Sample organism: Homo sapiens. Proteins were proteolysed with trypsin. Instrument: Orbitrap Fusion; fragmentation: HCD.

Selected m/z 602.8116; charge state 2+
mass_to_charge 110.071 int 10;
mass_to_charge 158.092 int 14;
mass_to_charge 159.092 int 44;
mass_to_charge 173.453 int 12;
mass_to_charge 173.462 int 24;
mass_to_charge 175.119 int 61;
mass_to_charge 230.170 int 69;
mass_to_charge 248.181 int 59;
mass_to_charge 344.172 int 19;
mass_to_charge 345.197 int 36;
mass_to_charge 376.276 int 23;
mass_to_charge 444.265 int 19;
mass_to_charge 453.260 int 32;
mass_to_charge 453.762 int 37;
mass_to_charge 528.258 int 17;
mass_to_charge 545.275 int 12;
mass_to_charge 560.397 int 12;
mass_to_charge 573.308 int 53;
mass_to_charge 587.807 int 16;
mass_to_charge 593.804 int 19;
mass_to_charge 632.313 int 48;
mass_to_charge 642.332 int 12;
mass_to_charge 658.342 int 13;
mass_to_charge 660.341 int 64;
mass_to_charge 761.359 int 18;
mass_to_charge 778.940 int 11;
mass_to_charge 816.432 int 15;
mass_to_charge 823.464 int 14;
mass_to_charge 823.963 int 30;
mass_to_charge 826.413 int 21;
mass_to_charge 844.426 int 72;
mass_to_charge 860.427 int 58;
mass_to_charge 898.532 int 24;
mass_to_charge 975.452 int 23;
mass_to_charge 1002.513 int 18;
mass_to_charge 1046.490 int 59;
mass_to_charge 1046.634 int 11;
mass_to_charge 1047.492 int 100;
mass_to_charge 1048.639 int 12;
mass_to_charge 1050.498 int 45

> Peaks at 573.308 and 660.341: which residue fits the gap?
Observed difference: 87.033. Matching residue: serine (S). Residue mass: 87.032.

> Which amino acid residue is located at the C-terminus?
Arginine, R.

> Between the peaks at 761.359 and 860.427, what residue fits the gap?
The two peaks differ by 99.068; this matches valine (V), residue mass 99.068.

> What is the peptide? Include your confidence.
[+229.1629]-DVESPSWR
How sure: 0.99

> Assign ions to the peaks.
175.12 -> y1; 632.31 -> y5; 761.36 -> y6; 860.43 -> y7; 345.20 -> b1; 444.27 -> b2; 573.31 -> b3; 660.34 -> b4; 844.43 -> b6; 158.09 -> y1-NH3; 344.17 -> y2-NH3; 528.26 -> y4-NH3; 642.33 -> b4-H2O; 826.41 -> b6-H2O; 816.43 -> a6; 593.80 -> precursor-H2O^2+; 159.09 -> Imm-W; 230.17 -> cleaved tag

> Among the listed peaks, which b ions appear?
b1, b2, b3, b4 and b6.

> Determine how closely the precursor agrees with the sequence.
m/z (calc) = 602.8116; error = 0.0 ppm.

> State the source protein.
Unconventional myosin-Ic (MYO1C, O00159), residues 405 to 412.

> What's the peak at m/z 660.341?
It is b4 at m/z 660.341: the first 4 residues (DVES), charge 1+.